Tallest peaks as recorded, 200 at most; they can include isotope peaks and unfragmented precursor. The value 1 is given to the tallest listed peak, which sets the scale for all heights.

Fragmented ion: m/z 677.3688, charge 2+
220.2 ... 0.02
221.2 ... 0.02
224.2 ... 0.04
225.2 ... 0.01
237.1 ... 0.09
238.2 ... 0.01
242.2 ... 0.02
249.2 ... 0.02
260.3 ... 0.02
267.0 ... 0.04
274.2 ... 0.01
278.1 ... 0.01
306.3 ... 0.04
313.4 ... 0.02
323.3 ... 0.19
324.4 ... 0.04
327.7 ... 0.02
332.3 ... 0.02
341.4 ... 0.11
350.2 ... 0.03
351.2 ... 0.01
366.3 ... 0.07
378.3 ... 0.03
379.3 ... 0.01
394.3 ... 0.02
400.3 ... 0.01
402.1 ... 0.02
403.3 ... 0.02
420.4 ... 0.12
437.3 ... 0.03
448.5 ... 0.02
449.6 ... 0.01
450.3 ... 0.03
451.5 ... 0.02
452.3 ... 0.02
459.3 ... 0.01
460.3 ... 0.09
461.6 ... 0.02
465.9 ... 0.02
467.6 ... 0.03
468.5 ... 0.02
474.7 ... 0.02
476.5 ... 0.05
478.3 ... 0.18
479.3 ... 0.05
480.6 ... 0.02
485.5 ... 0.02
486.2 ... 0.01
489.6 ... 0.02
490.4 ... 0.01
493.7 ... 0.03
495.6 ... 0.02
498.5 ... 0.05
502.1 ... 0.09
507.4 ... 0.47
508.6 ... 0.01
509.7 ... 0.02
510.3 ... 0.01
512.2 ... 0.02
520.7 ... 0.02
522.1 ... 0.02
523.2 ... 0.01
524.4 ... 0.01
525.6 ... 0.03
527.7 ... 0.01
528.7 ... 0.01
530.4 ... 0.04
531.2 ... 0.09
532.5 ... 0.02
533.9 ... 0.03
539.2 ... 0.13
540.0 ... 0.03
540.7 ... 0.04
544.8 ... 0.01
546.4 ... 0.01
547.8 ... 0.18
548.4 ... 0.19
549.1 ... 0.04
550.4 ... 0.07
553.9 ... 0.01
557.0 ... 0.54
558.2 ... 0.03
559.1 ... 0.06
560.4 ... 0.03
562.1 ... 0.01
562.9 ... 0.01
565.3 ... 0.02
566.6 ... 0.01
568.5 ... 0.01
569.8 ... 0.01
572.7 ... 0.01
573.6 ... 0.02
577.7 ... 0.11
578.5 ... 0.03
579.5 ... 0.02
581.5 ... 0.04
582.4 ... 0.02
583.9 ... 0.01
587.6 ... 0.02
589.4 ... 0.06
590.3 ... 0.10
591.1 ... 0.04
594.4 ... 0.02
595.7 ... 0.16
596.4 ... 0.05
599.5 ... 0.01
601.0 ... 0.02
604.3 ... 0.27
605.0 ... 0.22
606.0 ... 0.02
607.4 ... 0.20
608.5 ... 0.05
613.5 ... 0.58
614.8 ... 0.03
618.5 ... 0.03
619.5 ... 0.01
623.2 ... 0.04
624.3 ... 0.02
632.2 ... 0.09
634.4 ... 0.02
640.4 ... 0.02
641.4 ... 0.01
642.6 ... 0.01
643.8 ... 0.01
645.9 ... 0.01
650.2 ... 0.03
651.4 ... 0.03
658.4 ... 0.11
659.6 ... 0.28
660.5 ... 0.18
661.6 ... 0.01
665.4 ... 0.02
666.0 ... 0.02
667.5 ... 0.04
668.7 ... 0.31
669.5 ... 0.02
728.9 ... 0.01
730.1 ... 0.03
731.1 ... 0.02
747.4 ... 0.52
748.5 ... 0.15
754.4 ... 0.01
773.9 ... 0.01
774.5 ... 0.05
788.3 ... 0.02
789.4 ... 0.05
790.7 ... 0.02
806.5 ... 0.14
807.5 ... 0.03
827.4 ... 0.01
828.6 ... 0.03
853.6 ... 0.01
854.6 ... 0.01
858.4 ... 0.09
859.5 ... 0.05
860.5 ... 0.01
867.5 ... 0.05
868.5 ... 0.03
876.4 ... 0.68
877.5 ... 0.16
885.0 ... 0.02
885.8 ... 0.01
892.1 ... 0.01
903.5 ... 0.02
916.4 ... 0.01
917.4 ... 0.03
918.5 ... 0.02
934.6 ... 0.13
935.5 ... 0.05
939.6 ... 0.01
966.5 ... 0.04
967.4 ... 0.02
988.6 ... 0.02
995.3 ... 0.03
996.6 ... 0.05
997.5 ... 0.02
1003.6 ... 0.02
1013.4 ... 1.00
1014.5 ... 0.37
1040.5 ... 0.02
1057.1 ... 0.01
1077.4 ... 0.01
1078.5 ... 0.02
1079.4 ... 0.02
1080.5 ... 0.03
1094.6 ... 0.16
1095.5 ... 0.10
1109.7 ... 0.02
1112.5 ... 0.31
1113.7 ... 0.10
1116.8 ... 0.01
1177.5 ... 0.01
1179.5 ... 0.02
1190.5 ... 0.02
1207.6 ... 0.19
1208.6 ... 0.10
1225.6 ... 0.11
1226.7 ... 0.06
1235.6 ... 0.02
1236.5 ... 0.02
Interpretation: KLVHEAQQC[Carbamidomethyl]LK
Estimated confidence: very high, 99%
Also possible: none close
Molecular formula: C58H100N18O17S
Calculated monoisotopic mass: 1352.7235 Da
Error: -0.3 ppm
Matched intensity: 63%
Bonds covered: 9 of 10
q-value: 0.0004
From protein: glutathione transferase (Os09g0467200, Q93WY5)
Location: 125-135
Observed mass: 1352.723 Da
Stretches of unproven order: A6-Q7
Marked peaks:
b2-H2O: 224.2
y2: 260.3
a3: 313.4
b3-H2O: 323.3
b3: 341.4
y3: 420.4
a4: 450.3
b4-H2O: 460.3
b4: 478.3
b4 M+1: 479.3
y8^2: 507.4
y4-NH3: 531.2
b9^2 or y9-H2O^2: 547.8
y4: 548.4
y9^2: 557.0
b5-H2O: 589.4
b5-NH3: 590.3
b10^2 or y10-H2O^2: 604.3
b5: 607.4
b5 M+1: 608.5
y10^2: 613.5
y5-H2O: 658.4
precursor-H2O^2: 668.7
y6: 747.4
y6 M+1: 748.5
b7-NH3: 789.4
b7: 806.5
b7 M+1: 807.5
y7-H2O: 858.4
y7: 876.4
y7 M+1: 877.5
b8-NH3: 917.4
b8-NH3 M+1: 918.5
b8: 934.6
b8 M+1: 935.5
y8: 1013.4
y8 M+1: 1014.5
b9: 1094.6
y9: 1112.5
b10: 1207.6
y10: 1225.6
y10 M+1: 1226.7

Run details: The sample material stems from Oryza sativa. The sample: material: undifferentiated cultured cells; extract: tryptic digest. The sample was digested using trypsin. Instrument for these spectra: LTQ Orbitrap. Fragments were measured at unit resolution, so match them within 0.5 m/z.